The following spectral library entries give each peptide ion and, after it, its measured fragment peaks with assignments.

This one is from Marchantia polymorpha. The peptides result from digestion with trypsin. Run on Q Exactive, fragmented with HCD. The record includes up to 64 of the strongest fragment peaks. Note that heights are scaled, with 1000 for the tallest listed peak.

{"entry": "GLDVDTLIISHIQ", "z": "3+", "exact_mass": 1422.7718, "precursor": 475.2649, "mz": [1039.567, 823.499, 714.366, 710.422, 696.358, 601.283, 597.337, 583.276, 564.353, 544.262, 536.354, 527.260, 526.250, 502.217, 484.254, 451.266, 433.256, 431.176, 423.273, 413.167, 399.224, 397.220, 387.190, 369.176, 369.124, 357.213, 338.182, 330.166, 330.130, 320.171, 316.152, 312.154, 299.173, 299.062, 295.103, 286.139, 260.161, 251.151, 239.095, 237.124, 229.119, 227.176, 225.098, 225.044, 223.155, 217.082, 215.139, 215.103, 199.180, 199.072, 189.088, 187.108, 177.113, 171.113, 169.086, 167.056, 147.076, 143.118, 139.076, 133.086, 130.050, 123.081, 120.081, 110.072], "y": [46, 42, 43, 239, 31, 99, 443, 81, 120, 43, 41, 37, 47, 41, 387, 280, 33, 83, 83, 96, 45, 178, 36, 39, 91, 42, 560, 58, 68, 139, 51, 95, 65, 45, 80, 167, 148, 108, 113, 30, 47, 43, 257, 40, 83, 99, 44, 212, 111, 35, 30, 405, 31, 260, 36, 31, 111, 1000, 30, 66, 37, 49, 31, 173], "ann": ["y9", "y7", "b7", "y6", "b7-18", "b6", "y5", "b6-18", "", "", "", "", "", "", "y4", "internal-IISH", "", "internal-DVDT", "", "", "", "y3", "", "", "", "", "internal-ISH", "internal-DTL", "internal-DVD", "internal-ISH-18", "internal-VDT", "internal-DTL-18", "y5(2+)", "", "", "b3", "y2", "internal-HI", "", "", "internal-LD", "internal-LI", "internal-SH", "", "internal-HI-28", "internal-DT", "internal-TL", "internal-DV", "internal-LI-28", "internal-DT-18", "internal-DT-28", "internal-DV-28", "", "b2", "", "", "y1", "a2", "", "", "y1-17", "", "", "imm H"]}
Estimated confidence: 0.99

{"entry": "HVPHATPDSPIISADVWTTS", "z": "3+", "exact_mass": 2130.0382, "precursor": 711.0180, "mz": [1152.583, 942.440, 924.431, 890.427, 850.442, 819.419, 769.884, 761.378, 740.369, 703.365, 690.343, 676.852, 667.847, 643.330, 633.336, 626.326, 625.322, 576.794, 563.302, 562.797, 554.800, 546.290, 539.294, 520.251, 511.245, 497.284, 471.725, 462.718, 447.223, 432.246, 400.230, 387.188, 373.171, 322.169, 318.182, 308.145, 300.157, 274.103, 272.124, 249.145, 247.144, 244.129, 244.092, 237.134, 235.120, 213.160, 209.140, 207.097, 203.102, 201.087, 200.114, 189.087, 185.165, 185.092, 183.149, 175.107, 159.092, 136.076, 130.065, 129.102, 120.081, 110.071, 104.053, 101.071], "y": [184, 125, 122, 246, 144, 187, 872, 251, 255, 112, 145, 140, 154, 202, 438, 157, 153, 730, 195, 171, 149, 117, 274, 384, 256, 853, 189, 155, 326, 115, 192, 127, 119, 137, 132, 145, 238, 237, 204, 237, 190, 116, 120, 447, 129, 139, 218, 579, 360, 140, 198, 228, 378, 171, 115, 150, 1000, 408, 840, 441, 279, 173, 175, 135], "ann": ["b11", "b9", "b9-18", "y17-18(2+)", "", "b16(2+)", "b15(2+)", "", "", "b14-18(2+)", "", "b13(2+)", "b13-18(2+)", "b6", "b12(2+)", "", "b6-18", "b11(2+)", "", "", "", "", "", "b10(2+)", "b10-18(2+)", "", "b9(2+)", "b9-18(2+)", "", "", "", "internal-ISAD", "internal-SADV", "b6(2+)", "", "y3", "", "internal-SAD", "", "", "", "", "", "b2", "internal-PH", "", "a2", "y2", "internal-TT", "", "", "y2-18", "", "internal-SP", "", "internal-TT-28", "imm W", "", "", "", "", "imm H", "", ""]}
Estimated confidence: 0.99